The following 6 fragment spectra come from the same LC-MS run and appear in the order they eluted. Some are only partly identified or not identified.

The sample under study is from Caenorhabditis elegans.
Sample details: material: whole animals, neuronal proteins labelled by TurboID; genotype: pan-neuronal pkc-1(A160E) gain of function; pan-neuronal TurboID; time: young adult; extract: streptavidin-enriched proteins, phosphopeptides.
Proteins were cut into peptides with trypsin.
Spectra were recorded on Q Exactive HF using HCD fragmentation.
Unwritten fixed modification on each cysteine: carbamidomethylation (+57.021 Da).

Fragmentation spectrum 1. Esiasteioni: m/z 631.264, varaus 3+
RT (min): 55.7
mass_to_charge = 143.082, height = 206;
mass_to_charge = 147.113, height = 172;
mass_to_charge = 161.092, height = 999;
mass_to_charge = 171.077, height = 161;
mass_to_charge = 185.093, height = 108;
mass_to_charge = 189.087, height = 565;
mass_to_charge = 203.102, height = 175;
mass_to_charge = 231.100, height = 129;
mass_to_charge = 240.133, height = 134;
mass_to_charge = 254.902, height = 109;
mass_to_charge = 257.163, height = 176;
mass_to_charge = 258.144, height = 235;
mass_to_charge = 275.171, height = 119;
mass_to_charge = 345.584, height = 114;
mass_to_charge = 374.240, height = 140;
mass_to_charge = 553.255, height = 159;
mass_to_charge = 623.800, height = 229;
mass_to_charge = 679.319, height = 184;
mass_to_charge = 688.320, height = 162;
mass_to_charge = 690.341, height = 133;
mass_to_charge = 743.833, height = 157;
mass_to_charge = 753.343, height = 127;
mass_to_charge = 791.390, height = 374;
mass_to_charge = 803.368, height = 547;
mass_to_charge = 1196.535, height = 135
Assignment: TSTEES[Phospho]EEKTSNDVQK
How sure: secure
Modified residues: phosphorylation on S6 | Bond coverage: 6 of 15 | Source protein: Striatin N-terminal domain-containing protein (cash-1, A0A486WY88) | Organism: Caenorhabditis elegans | Neutral mass: 1890.770 Da | Order not shown by the fragments: T1-S2, T3-K9, S11-D13
Assignments:
mass_to_charge = 143.082, height = 206, assignment = ?;
mass_to_charge = 147.113, height = 172, assignment = y1;
mass_to_charge = 161.092, height = 999, assignment = a2;
mass_to_charge = 171.077, height = 161, assignment = b2-H2O;
mass_to_charge = 185.093, height = 108, assignment = ?;
mass_to_charge = 189.087, height = 565, assignment = b2;
mass_to_charge = 203.102, height = 175, assignment = internal-TE-CO;
mass_to_charge = 231.100, height = 129, assignment = internal-TE;
mass_to_charge = 240.133, height = 134, assignment = ?;
mass_to_charge = 254.902, height = 109, assignment = ?;
mass_to_charge = 257.163, height = 176, assignment = y2-H2O;
mass_to_charge = 258.144, height = 235, assignment = y2-NH3;
mass_to_charge = 275.171, height = 119, assignment = y2;
mass_to_charge = 345.584, height = 114, assignment = ?;
mass_to_charge = 374.240, height = 140, assignment = y3;
mass_to_charge = 553.255, height = 159, assignment = ?;
mass_to_charge = 623.800, height = 229, assignment = y11-H3PO4^2;
mass_to_charge = 679.319, height = 184, assignment = ?;
mass_to_charge = 688.320, height = 162, assignment = y12-H3PO4^2;
mass_to_charge = 690.341, height = 133, assignment = y6;
mass_to_charge = 743.833, height = 157, assignment = ?;
mass_to_charge = 753.343, height = 127, assignment = ?;
mass_to_charge = 791.390, height = 374, assignment = y7;
mass_to_charge = 803.368, height = 547, assignment = y14-H3PO4^2;
mass_to_charge = 1196.535, height = 135, assignment = ?

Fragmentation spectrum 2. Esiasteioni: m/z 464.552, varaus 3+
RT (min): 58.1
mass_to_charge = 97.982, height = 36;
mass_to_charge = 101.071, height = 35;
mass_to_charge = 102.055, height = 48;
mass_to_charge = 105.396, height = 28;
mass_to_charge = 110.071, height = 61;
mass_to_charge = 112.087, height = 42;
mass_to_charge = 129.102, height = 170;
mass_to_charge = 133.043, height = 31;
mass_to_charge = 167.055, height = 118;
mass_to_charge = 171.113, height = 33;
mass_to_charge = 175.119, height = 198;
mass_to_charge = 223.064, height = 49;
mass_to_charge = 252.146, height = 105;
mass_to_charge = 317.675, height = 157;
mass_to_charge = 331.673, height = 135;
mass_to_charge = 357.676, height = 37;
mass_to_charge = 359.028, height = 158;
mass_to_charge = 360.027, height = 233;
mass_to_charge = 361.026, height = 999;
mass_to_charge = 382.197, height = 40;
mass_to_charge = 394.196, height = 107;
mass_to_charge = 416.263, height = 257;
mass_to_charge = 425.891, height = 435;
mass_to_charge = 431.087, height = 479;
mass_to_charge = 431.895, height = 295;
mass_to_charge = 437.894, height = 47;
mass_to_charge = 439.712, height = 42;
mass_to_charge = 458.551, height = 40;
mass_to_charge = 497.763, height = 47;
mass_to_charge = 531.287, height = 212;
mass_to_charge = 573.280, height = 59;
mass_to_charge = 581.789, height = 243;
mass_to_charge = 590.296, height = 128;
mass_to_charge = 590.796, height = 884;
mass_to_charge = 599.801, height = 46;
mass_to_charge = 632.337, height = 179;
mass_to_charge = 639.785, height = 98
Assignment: IGERS[Phospho]HTDLQR
How sure: secure
Modified residues: phosphorylation on S5 | Bond coverage: 6 of 10 | Source protein: Sodium/hydrogen exchanger (nhx-4, G5EDU2) | Organism: Caenorhabditis elegans | Neutral mass: 1390.634 Da | Order not shown by the fragments: E3-H6, L9-Q10
Assignments:
mass_to_charge = 97.982, height = 36, assignment = ?;
mass_to_charge = 101.071, height = 35, assignment = Imm-Q;
mass_to_charge = 102.055, height = 48, assignment = Imm-E;
mass_to_charge = 105.396, height = 28, assignment = ?;
mass_to_charge = 110.071, height = 61, assignment = Imm-H;
mass_to_charge = 112.087, height = 42, assignment = Imm-R-NH3;
mass_to_charge = 129.102, height = 170, assignment = ?;
mass_to_charge = 133.043, height = 31, assignment = ?;
mass_to_charge = 167.055, height = 118, assignment = ?;
mass_to_charge = 171.113, height = 33, assignment = b2;
mass_to_charge = 175.119, height = 198, assignment = y1;
mass_to_charge = 223.064, height = 49, assignment = ?;
mass_to_charge = 252.146, height = 105, assignment = ?;
mass_to_charge = 317.675, height = 157, assignment = ?;
mass_to_charge = 331.673, height = 135, assignment = b6-H3PO4^2;
mass_to_charge = 357.676, height = 37, assignment = ?;
mass_to_charge = 359.028, height = 158, assignment = ?;
mass_to_charge = 360.027, height = 233, assignment = ?;
mass_to_charge = 361.026, height = 999, assignment = ?;
mass_to_charge = 382.197, height = 40, assignment = b7-H3PO4^2;
mass_to_charge = 394.196, height = 107, assignment = ?;
mass_to_charge = 416.263, height = 257, assignment = y3;
mass_to_charge = 425.891, height = 435, assignment = ?;
mass_to_charge = 431.087, height = 479, assignment = ?;
mass_to_charge = 431.895, height = 295, assignment = prec-H3PO4^3;
mass_to_charge = 437.894, height = 47, assignment = ?;
mass_to_charge = 439.712, height = 42, assignment = b8-H3PO4^2;
mass_to_charge = 458.551, height = 40, assignment = prec-H2O^3;
mass_to_charge = 497.763, height = 47, assignment = y8-H3PO4^2;
mass_to_charge = 531.287, height = 212, assignment = y4;
mass_to_charge = 573.280, height = 59, assignment = ?;
mass_to_charge = 581.789, height = 243, assignment = ?;
mass_to_charge = 590.296, height = 128, assignment = ?;
mass_to_charge = 590.796, height = 884, assignment = y10-H3PO4^2;
mass_to_charge = 599.801, height = 46, assignment = ?;
mass_to_charge = 632.337, height = 179, assignment = y5;
mass_to_charge = 639.785, height = 98, assignment = y10^2

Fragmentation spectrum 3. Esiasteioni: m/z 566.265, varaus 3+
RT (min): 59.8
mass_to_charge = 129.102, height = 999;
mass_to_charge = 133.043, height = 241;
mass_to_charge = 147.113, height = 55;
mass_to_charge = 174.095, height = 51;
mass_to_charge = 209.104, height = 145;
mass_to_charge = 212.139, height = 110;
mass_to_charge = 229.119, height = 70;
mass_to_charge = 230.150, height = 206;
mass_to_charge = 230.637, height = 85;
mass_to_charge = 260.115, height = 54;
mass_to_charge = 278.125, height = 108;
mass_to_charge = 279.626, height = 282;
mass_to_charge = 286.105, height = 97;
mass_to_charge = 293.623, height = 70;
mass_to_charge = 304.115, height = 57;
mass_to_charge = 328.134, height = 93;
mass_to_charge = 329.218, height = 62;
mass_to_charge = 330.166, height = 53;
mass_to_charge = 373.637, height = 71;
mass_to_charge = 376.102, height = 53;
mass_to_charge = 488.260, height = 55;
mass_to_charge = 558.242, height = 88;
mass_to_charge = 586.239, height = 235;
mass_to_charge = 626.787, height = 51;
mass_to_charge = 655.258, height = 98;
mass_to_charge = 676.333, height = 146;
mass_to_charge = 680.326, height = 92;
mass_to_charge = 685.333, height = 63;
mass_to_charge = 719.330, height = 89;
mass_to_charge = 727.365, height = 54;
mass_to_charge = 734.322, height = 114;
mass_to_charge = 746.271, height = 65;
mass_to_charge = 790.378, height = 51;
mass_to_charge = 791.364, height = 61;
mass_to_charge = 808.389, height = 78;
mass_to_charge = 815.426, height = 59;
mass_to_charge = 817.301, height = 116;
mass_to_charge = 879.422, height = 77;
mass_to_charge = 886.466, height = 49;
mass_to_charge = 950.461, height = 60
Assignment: TKVETLAHGETKSS[Phospho]E
How sure: uncertain
Close rivals: TKVETLAHGETKS[Phospho]SE (outside chance); TKVETLAHGET[Phospho]KSSE (outside chance)
These differ only in where the modification sits.
Source protein: PapD_N domain-containing protein (B0273.1, O44170) | Organism: Caenorhabditis elegans | Neutral mass: 1695.773 Da
Assignments for the first candidate:
mass_to_charge = 129.102, height = 999, assignment = ?;
mass_to_charge = 133.043, height = 241, assignment = ?;
mass_to_charge = 147.113, height = 55, assignment = ?;
mass_to_charge = 174.095, height = 51, assignment = ?;
mass_to_charge = 209.104, height = 145, assignment = ?;
mass_to_charge = 212.139, height = 110, assignment = b2-H2O;
mass_to_charge = 229.119, height = 70, assignment = ?;
mass_to_charge = 230.150, height = 206, assignment = b2;
mass_to_charge = 230.637, height = 85, assignment = ?;
mass_to_charge = 260.115, height = 54, assignment = ?;
mass_to_charge = 278.125, height = 108, assignment = ?;
mass_to_charge = 279.626, height = 282, assignment = ?;
mass_to_charge = 286.105, height = 97, assignment = ?;
mass_to_charge = 293.623, height = 70, assignment = ?;
mass_to_charge = 304.115, height = 57, assignment = y3-H3PO4;
mass_to_charge = 328.134, height = 93, assignment = ?;
mass_to_charge = 329.218, height = 62, assignment = b3;
mass_to_charge = 330.166, height = 53, assignment = ?;
mass_to_charge = 373.637, height = 71, assignment = ?;
mass_to_charge = 376.102, height = 53, assignment = ?;
mass_to_charge = 488.260, height = 55, assignment = ?;
mass_to_charge = 558.242, height = 88, assignment = ?;
mass_to_charge = 586.239, height = 235, assignment = ?;
mass_to_charge = 626.787, height = 51, assignment = ?;
mass_to_charge = 655.258, height = 98, assignment = ?;
mass_to_charge = 676.333, height = 146, assignment = ?;
mass_to_charge = 680.326, height = 92, assignment = ?;
mass_to_charge = 685.333, height = 63, assignment = y13-H3PO4^2;
mass_to_charge = 719.330, height = 89, assignment = y7-H3PO4;
mass_to_charge = 727.365, height = 54, assignment = ?;
mass_to_charge = 734.322, height = 114, assignment = y13^2;
mass_to_charge = 746.271, height = 65, assignment = ?;
mass_to_charge = 790.378, height = 51, assignment = ?;
mass_to_charge = 791.364, height = 61, assignment = ?;
mass_to_charge = 808.389, height = 78, assignment = ?;
mass_to_charge = 815.426, height = 59, assignment = ?;
mass_to_charge = 817.301, height = 116, assignment = y7;
mass_to_charge = 879.422, height = 77, assignment = ?;
mass_to_charge = 886.466, height = 49, assignment = ?;
mass_to_charge = 950.461, height = 60, assignment = ?

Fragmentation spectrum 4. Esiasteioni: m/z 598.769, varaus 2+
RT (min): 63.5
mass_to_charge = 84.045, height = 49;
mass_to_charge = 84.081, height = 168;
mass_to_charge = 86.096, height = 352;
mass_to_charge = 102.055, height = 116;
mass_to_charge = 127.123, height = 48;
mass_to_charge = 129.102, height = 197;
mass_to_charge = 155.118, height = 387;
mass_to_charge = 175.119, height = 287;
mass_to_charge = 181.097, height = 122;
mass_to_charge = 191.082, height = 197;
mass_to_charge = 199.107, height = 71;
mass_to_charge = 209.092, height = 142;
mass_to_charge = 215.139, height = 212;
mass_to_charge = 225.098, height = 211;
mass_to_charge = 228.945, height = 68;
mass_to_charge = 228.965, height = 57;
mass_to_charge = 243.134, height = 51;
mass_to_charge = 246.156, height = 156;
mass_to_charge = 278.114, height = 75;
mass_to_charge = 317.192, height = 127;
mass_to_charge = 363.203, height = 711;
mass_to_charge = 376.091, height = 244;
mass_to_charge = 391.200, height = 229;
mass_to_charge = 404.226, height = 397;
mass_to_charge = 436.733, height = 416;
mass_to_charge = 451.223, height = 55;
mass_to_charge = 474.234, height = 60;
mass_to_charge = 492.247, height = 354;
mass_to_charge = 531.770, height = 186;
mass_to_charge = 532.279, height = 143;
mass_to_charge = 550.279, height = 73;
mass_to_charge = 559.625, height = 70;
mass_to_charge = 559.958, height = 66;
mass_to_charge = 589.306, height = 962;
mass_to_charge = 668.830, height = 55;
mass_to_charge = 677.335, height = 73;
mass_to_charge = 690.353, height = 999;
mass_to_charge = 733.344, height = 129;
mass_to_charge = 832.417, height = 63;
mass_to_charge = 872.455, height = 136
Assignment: EPS[Phospho]LTGQSAAR
How sure: secure
Modified residues: phosphorylation on S3 | Bond coverage: 7 of 10 | Source protein: Calcium-transporting ATPase (mca-3, B7CED8) | Organism: Caenorhabditis elegans | Neutral mass: 1195.523 Da | Order not shown by the fragments: E1-L4
Assignments:
mass_to_charge = 84.045, height = 49, assignment = Imm-E-H2O;
mass_to_charge = 84.081, height = 168, assignment = ?;
mass_to_charge = 86.096, height = 352, assignment = Imm-L/I;
mass_to_charge = 102.055, height = 116, assignment = a1;
mass_to_charge = 127.123, height = 48, assignment = ?;
mass_to_charge = 129.102, height = 197, assignment = ?;
mass_to_charge = 155.118, height = 387, assignment = ?;
mass_to_charge = 175.119, height = 287, assignment = y1;
mass_to_charge = 181.097, height = 122, assignment = ?;
mass_to_charge = 191.082, height = 197, assignment = ?;
mass_to_charge = 199.107, height = 71, assignment = a2;
mass_to_charge = 209.092, height = 142, assignment = b2-H2O;
mass_to_charge = 215.139, height = 212, assignment = internal-LT;
mass_to_charge = 225.098, height = 211, assignment = ?;
mass_to_charge = 228.945, height = 68, assignment = ?;
mass_to_charge = 228.965, height = 57, assignment = ?;
mass_to_charge = 243.134, height = 51, assignment = ?;
mass_to_charge = 246.156, height = 156, assignment = y2;
mass_to_charge = 278.114, height = 75, assignment = ?;
mass_to_charge = 317.192, height = 127, assignment = y3;
mass_to_charge = 363.203, height = 711, assignment = ?;
mass_to_charge = 376.091, height = 244, assignment = b3-H2O;
mass_to_charge = 391.200, height = 229, assignment = ?;
mass_to_charge = 404.226, height = 397, assignment = y4;
mass_to_charge = 436.733, height = 416, assignment = y9-H3PO4^2;
mass_to_charge = 451.223, height = 55, assignment = ?;
mass_to_charge = 474.234, height = 60, assignment = ?;
mass_to_charge = 492.247, height = 354, assignment = ?;
mass_to_charge = 531.770, height = 186, assignment = ?;
mass_to_charge = 532.279, height = 143, assignment = y5;
mass_to_charge = 550.279, height = 73, assignment = ?;
mass_to_charge = 559.625, height = 70, assignment = ?;
mass_to_charge = 559.958, height = 66, assignment = ?;
mass_to_charge = 589.306, height = 962, assignment = y6;
mass_to_charge = 668.830, height = 55, assignment = ?;
mass_to_charge = 677.335, height = 73, assignment = ?;
mass_to_charge = 690.353, height = 999, assignment = y7;
mass_to_charge = 733.344, height = 129, assignment = ?;
mass_to_charge = 832.417, height = 63, assignment = ?;
mass_to_charge = 872.455, height = 136, assignment = y9-H3PO4

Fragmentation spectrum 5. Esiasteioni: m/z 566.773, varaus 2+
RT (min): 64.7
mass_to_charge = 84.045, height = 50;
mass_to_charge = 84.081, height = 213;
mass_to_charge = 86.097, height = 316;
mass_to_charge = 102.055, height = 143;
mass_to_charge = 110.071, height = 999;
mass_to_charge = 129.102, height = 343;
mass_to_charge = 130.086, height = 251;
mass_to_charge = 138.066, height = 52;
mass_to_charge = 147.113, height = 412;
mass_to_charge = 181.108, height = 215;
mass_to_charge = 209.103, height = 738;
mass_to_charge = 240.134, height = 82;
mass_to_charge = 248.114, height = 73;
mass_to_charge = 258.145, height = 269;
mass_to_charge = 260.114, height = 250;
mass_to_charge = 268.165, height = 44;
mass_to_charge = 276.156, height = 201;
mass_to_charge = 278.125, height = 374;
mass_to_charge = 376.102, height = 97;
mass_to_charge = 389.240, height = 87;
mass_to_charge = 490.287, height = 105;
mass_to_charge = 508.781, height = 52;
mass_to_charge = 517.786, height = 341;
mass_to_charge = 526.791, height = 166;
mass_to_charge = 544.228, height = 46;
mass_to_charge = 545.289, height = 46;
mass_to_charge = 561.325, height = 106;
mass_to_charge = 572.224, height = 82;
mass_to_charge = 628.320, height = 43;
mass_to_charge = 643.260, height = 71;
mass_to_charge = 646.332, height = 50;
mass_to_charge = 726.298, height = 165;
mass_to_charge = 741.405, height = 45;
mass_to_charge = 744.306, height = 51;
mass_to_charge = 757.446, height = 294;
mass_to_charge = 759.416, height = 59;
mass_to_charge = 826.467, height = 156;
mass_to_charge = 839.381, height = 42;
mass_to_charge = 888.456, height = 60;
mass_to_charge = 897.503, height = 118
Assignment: HAS[Phospho]PVATLEK
How sure: secure
Modified residues: phosphorylation on S3 | Bond coverage: 7 of 9 | Source protein: Moesin/ezrin/radixin homolog 1 (frm-1, G5EEG8) | Organism: Caenorhabditis elegans | Neutral mass: 1131.531 Da | Order not shown by the fragments: H1-A2, P4-V5
Assignments:
mass_to_charge = 84.045, height = 50, assignment = Imm-E-H2O;
mass_to_charge = 84.081, height = 213, assignment = Imm-K-NH3;
mass_to_charge = 86.097, height = 316, assignment = Imm-L/I;
mass_to_charge = 102.055, height = 143, assignment = Imm-E;
mass_to_charge = 110.071, height = 999, assignment = Imm-H;
mass_to_charge = 129.102, height = 343, assignment = y1-H2O;
mass_to_charge = 130.086, height = 251, assignment = y1-NH3;
mass_to_charge = 138.066, height = 52, assignment = ?;
mass_to_charge = 147.113, height = 412, assignment = y1;
mass_to_charge = 181.108, height = 215, assignment = a2;
mass_to_charge = 209.103, height = 738, assignment = b2;
mass_to_charge = 240.134, height = 82, assignment = ?;
mass_to_charge = 248.114, height = 73, assignment = ?;
mass_to_charge = 258.145, height = 269, assignment = y2-H2O;
mass_to_charge = 260.114, height = 250, assignment = ?;
mass_to_charge = 268.165, height = 44, assignment = internal-PVA;
mass_to_charge = 276.156, height = 201, assignment = y2;
mass_to_charge = 278.125, height = 374, assignment = b3-H3PO4;
mass_to_charge = 376.102, height = 97, assignment = b3;
mass_to_charge = 389.240, height = 87, assignment = y3;
mass_to_charge = 490.287, height = 105, assignment = y4;
mass_to_charge = 508.781, height = 52, assignment = ?;
mass_to_charge = 517.786, height = 341, assignment = prec-H3PO4^2;
mass_to_charge = 526.791, height = 166, assignment = ?;
mass_to_charge = 544.228, height = 46, assignment = a5;
mass_to_charge = 545.289, height = 46, assignment = ?;
mass_to_charge = 561.325, height = 106, assignment = y5;
mass_to_charge = 572.224, height = 82, assignment = b5;
mass_to_charge = 628.320, height = 43, assignment = ?;
mass_to_charge = 643.260, height = 71, assignment = b6;
mass_to_charge = 646.332, height = 50, assignment = b7-H3PO4;
mass_to_charge = 726.298, height = 165, assignment = b7-H2O;
mass_to_charge = 741.405, height = 45, assignment = ?;
mass_to_charge = 744.306, height = 51, assignment = b7;
mass_to_charge = 757.446, height = 294, assignment = y7;
mass_to_charge = 759.416, height = 59, assignment = b8-H3PO4;
mass_to_charge = 826.467, height = 156, assignment = y8-H3PO4;
mass_to_charge = 839.381, height = 42, assignment = b8-H2O;
mass_to_charge = 888.456, height = 60, assignment = b9-H3PO4;
mass_to_charge = 897.503, height = 118, assignment = y9-H3PO4

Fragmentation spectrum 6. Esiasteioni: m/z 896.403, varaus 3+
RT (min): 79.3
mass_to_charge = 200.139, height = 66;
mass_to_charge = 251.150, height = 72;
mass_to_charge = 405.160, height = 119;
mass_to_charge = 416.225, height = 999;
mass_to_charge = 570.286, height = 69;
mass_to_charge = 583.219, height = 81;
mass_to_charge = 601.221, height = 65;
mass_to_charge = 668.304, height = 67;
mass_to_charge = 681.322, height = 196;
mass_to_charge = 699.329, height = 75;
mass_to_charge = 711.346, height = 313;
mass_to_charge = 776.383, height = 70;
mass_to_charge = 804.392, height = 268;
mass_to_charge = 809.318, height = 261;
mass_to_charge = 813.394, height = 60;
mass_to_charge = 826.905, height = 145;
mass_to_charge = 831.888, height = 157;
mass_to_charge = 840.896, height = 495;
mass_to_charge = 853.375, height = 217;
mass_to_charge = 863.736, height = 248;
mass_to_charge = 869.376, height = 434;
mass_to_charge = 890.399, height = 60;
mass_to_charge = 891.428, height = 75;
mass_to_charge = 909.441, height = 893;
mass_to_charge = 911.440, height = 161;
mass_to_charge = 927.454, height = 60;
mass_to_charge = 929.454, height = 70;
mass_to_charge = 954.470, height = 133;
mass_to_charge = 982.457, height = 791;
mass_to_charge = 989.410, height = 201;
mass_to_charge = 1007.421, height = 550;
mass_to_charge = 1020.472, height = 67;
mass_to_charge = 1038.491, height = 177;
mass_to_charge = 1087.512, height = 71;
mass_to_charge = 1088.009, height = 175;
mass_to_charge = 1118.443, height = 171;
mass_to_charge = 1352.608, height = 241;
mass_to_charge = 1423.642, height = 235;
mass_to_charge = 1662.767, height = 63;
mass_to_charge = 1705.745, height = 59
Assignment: SSGGGDGTIHIPSADAKEPTPES[Phospho]PGSR
How sure: probable
Modified residues: phosphorylation on S23 | Bond coverage: 8 of 26 | Source protein: Rootletin-like coiled-coil domain-containing protein (lfi-1, A0A5E4LWV7) | Organism: Caenorhabditis elegans | Neutral mass: 2686.187 Da | Order not shown by the fragments: S1-H10, P12-D15, K17-E18, P19-T20, P21-E22, P24-R27
Assignments:
mass_to_charge = 200.139, height = 66, assignment = internal-AK;
mass_to_charge = 251.150, height = 72, assignment = internal-IH;
mass_to_charge = 405.160, height = 119, assignment = y7^2;
mass_to_charge = 416.225, height = 999, assignment = y4;
mass_to_charge = 570.286, height = 69, assignment = internal-PSADAK;
mass_to_charge = 583.219, height = 81, assignment = y5;
mass_to_charge = 601.221, height = 65, assignment = b8-H2O;
mass_to_charge = 668.304, height = 67, assignment = y12^2;
mass_to_charge = 681.322, height = 196, assignment = ?;
mass_to_charge = 699.329, height = 75, assignment = ?;
mass_to_charge = 711.346, height = 313, assignment = y7-H3PO4;
mass_to_charge = 776.383, height = 70, assignment = ?;
mass_to_charge = 804.392, height = 268, assignment = y16-H3PO4^2;
mass_to_charge = 809.318, height = 261, assignment = y7;
mass_to_charge = 813.394, height = 60, assignment = ?;
mass_to_charge = 826.905, height = 145, assignment = ?;
mass_to_charge = 831.888, height = 157, assignment = b18-H2O^2;
mass_to_charge = 840.896, height = 495, assignment = b18^2;
mass_to_charge = 853.375, height = 217, assignment = y16^2;
mass_to_charge = 863.736, height = 248, assignment = ?;
mass_to_charge = 869.376, height = 434, assignment = b10;
mass_to_charge = 890.399, height = 60, assignment = prec-H2O^3;
mass_to_charge = 891.428, height = 75, assignment = ?;
mass_to_charge = 909.441, height = 893, assignment = y9-H3PO4;
mass_to_charge = 911.440, height = 161, assignment = ?;
mass_to_charge = 927.454, height = 60, assignment = ?;
mass_to_charge = 929.454, height = 70, assignment = y18-H3PO4^2;
mass_to_charge = 954.470, height = 133, assignment = a11;
mass_to_charge = 982.457, height = 791, assignment = b11;
mass_to_charge = 989.410, height = 201, assignment = y9-H2O;
mass_to_charge = 1007.421, height = 550, assignment = y9;
mass_to_charge = 1020.472, height = 67, assignment = ?;
mass_to_charge = 1038.491, height = 177, assignment = y10-H3PO4;
mass_to_charge = 1087.512, height = 71, assignment = b23-H3PO4^2;
mass_to_charge = 1088.009, height = 175, assignment = b23-H3PO4^2 13C;
mass_to_charge = 1118.443, height = 171, assignment = y10-H2O;
mass_to_charge = 1352.608, height = 241, assignment = b15;
mass_to_charge = 1423.642, height = 235, assignment = b16;
mass_to_charge = 1662.767, height = 63, assignment = b18-H2O;
mass_to_charge = 1705.745, height = 59, assignment = y16